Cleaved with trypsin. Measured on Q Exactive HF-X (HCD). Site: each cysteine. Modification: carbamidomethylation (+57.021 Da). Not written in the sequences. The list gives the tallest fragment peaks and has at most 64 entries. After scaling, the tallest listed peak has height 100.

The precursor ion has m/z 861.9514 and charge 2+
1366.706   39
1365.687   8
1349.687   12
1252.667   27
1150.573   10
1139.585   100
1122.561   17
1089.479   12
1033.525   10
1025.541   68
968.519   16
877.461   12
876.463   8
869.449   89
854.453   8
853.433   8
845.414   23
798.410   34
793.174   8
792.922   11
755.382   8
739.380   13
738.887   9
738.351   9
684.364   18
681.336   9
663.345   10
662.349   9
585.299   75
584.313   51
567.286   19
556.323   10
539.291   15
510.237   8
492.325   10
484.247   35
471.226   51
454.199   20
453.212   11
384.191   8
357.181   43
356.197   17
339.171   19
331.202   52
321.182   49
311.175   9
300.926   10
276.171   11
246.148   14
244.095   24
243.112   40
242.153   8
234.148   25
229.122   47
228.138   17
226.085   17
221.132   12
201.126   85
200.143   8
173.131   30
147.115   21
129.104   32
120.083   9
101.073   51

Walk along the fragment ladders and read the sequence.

With m/z 861.9514 and charge 2+, the precursor has a neutral mass of 1721.888 Da.

y ions: C-terminus first, starting mass water plus a proton (19.018):
y1 147.115: +128.097 = K
y2 234.148: +87.033 = S
y3 321.182: +87.034 = S
y4 484.247: +163.065 = Y
y5 585.299: +101.052 = T
y6 684.364: +99.065 = V
y7 798.410: +114.046 = N
y8 869.449: +71.039 = A
y9 968.519: +99.070 = V
y10 1025.541: +57.022 = G
y11 1139.585: +114.044 = N
y12 1252.667: +113.082 = L/I
y13 1366.706: +114.039 = N
From the last y ion to the whole peptide (MH+): 356.19 = an open gap

Take a proton (1.007) as the start and read the b series from the N-terminus:
b2 229.122: +228.115 = a gap, perhaps D + L/I, or E + V
b3 357.181: +128.059 = Q
b4 471.226: +114.045 = N
b5 584.313: +113.087 = L/I
b7 755.382: +171.069 = a gap, perhaps G + N
b8 854.453: +99.071 = V

Sequence with mass gaps: [228.115]QNLNGVANVTYSSK. Mass does not tell L from I, so L stands for either.

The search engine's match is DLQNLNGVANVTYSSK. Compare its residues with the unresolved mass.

228.115 = DL (calculated 228.111)
Whole peptide: calculated 1721.858 Da, measured 1721.888.

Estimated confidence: almost certain
Fragment assignments:
y1: 147.12
y2: 234.15
y3: 321.18
y4: 484.25
y5: 585.30
y6: 684.36
y7: 798.41
y8: 869.45
y9: 968.52
y10: 1025.54
y11: 1139.59
y12: 1252.67
y13: 1366.71
b2: 229.12
b3: 357.18
b4: 471.23
b5: 584.31
b7: 755.38
b8: 854.45
y1-H2O: 129.10
y11-NH3: 1122.56
y13-NH3: 1349.69
y14-H2O++: 738.89
y14-NH3++: 739.38
b3-H2O: 339.17
b4-H2O: 453.21
b4-NH3: 454.20
b5-NH3: 567.29
b6-NH3: 681.34
b7-NH3: 738.35
a2: 201.13
parent-NH3++: 853.43
internal-NL-CO: 200.14
internal-NL: 228.14
internal-LQ: 242.15
internal-QN: 243.11
internal-LQN: 356.20
Q immonium: 101.07